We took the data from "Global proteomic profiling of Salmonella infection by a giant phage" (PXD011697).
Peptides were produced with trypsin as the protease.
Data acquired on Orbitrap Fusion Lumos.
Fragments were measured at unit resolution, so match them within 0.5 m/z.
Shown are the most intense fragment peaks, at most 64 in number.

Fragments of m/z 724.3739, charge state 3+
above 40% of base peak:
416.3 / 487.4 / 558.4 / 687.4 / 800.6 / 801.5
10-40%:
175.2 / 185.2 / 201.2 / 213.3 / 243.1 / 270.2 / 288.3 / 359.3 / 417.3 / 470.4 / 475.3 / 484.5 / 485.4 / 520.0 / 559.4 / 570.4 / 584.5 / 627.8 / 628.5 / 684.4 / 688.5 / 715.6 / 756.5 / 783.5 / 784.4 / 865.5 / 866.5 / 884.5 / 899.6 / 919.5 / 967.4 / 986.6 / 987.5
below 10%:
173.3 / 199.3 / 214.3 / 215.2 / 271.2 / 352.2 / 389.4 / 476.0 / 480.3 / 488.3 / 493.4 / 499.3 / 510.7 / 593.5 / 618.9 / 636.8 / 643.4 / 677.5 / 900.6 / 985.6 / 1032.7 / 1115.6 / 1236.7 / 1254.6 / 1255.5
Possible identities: {"VDHFANVTTAESVLEAAGAIR": 0.99}
Modified residues: none
Monoisotopic mass: 2170.1018 Da
Error: -0.9 ppm
Intensity explained: 68%
Backbone bonds with an ion: 19 of 20
Peaks accounted for: y1 175.2, y2 288.3, y3 359.3, y4 416.3, y5 487.4, y6 558.4, y7 687.4, y8 800.6, y9 899.6, y10 986.6, y11 1115.6, b2 215.2, b3 352.2, b4 499.3, b5 570.4, b6 684.4, b7 783.5, b8 884.5, b9 985.6, b9 2+ 493.4, b11 2+ 593.5, b12 2+ 636.8, y5-NH3 470.4, b9-H2O 967.4, b10-H2O 2+ 520.0, b11-H2O 2+ 584.5, b12-H2O 2+ 627.8, b13-H2O 2+ 677.5, y4 isotope 417.3, y5 isotope 488.3, y6 isotope 559.4, y7 isotope 688.5, b7 isotope 784.4, y9 isotope 900.6, y10 isotope 987.5